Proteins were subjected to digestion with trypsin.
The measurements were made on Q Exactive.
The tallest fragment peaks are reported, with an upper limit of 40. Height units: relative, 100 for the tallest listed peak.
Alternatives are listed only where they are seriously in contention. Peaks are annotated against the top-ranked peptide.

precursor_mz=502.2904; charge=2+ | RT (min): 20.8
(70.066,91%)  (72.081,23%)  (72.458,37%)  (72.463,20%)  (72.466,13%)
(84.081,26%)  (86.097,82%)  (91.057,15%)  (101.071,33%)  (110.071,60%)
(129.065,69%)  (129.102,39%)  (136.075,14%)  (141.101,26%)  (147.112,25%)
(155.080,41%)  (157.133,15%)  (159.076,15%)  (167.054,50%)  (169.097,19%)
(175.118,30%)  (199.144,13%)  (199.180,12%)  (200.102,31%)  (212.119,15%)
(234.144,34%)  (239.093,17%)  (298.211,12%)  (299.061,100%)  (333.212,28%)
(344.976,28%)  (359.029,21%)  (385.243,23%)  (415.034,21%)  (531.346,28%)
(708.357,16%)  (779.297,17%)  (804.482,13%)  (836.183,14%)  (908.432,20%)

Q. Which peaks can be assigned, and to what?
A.
147.112 → y1 +K
234.144 → y2 +S
333.212 → y3 +V
531.346 → y5 +VV
804.482 → y8 +SSV
129.065 → b2 +AG
200.102 → b3 +A
129.102 → y1-H2O
101.071 → a2
298.211 → int. VVV
385.243 → int. SVVV
72.081 → imm V
84.081 → imm K-NH3

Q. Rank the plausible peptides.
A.
1) AGASSVVVVSK - confident, 99%

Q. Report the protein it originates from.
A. Molybdopterin-guanine dinucleotide biosynthesis protein B (mobB, A0A0K2GHH0), residues 64 to 74.